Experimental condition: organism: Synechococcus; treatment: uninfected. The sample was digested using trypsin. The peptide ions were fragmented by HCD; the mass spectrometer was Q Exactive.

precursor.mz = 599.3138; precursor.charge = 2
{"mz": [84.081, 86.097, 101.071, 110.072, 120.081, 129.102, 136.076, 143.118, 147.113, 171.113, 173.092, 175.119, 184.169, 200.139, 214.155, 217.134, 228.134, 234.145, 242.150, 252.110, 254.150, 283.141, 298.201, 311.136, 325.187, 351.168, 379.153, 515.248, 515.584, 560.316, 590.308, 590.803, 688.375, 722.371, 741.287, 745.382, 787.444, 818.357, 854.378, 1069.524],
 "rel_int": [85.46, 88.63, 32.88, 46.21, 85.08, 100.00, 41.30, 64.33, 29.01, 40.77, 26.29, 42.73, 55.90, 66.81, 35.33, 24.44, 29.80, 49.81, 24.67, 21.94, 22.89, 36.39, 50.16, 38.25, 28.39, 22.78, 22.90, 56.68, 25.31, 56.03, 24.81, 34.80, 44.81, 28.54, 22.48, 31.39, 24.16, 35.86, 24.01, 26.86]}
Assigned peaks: y1-H2O 129.10, imm. L/I 86.10, imm. K-NH3 84.08, b2 200.14, y2 234.15, imm. Y 136.08, precursor-NH3++ 590.80, y1 147.11, y6 722.37, y9 1069.52, precursor-H2O++ 590.31
Peptide: KAM[+31.9898]LPVYESK (90%)
Theoretical neutral mass: 1196.6111 Da
Precursor mass error: +1.6 ppm
Observed mass: 1196.613 Da
Order taken from the database: M3-L4, P5-E8